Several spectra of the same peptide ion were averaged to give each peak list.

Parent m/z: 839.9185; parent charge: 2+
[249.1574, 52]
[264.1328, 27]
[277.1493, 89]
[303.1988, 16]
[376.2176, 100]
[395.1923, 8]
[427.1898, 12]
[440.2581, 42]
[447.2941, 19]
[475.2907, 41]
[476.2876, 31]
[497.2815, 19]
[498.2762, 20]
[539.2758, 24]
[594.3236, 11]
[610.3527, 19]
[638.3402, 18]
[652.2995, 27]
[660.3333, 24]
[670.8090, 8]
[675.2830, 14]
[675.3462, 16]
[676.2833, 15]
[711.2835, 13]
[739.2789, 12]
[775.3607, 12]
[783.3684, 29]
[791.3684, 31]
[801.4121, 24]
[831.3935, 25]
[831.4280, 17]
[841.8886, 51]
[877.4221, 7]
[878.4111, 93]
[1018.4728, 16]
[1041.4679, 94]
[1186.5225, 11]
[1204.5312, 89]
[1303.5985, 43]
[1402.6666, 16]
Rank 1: IYVVYYSMYGHVGK
Match confidence: 99%
Chemical formula: C81H115N17O20S
Share of listed intensity explained: 75%
Backbone bonds with an ion: 11 of 13
Labelled peaks:
[249.1574, 52] (a2)
[264.1328, 27] (?)
[277.1493, 89] (b2)
[303.1988, 16] (y3)
[376.2176, 100] (b3)
[395.1923, 8] (?)
[427.1898, 12] (?)
[440.2581, 42] (y4)
[447.2941, 19] (a4)
[475.2907, 41] (b4)
[476.2876, 31] (?)
[497.2815, 19] (y5)
[498.2762, 20] (?)
[539.2758, 24] (?)
[594.3236, 11] (?)
[610.3527, 19] (a5)
[638.3402, 18] (b5)
[652.2995, 27] (y11++)
[660.3333, 24] (y6)
[670.8090, 8] (?)
[675.2830, 14] (?)
[675.3462, 16] (?)
[676.2833, 15] (?)
[711.2835, 13] (?)
[739.2789, 12] (?)
[775.3607, 12] (?)
[783.3684, 29] (y13++)
[791.3684, 31] (y7)
[801.4121, 24] (b6)
[831.3935, 25] (precursor-NH3++)
[831.4280, 17] (?)
[841.8886, 51] (?)
[877.4221, 7] (?)
[878.4111, 93] (y8)
[1018.4728, 16] (?)
[1041.4679, 94] (y9)
[1186.5225, 11] (y10-H2O)
[1204.5312, 89] (y10)
[1303.5985, 43] (y11)
[1402.6666, 16] (y12)

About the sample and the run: The analysed material came from Zea mays. Note that fragmentation was by CID.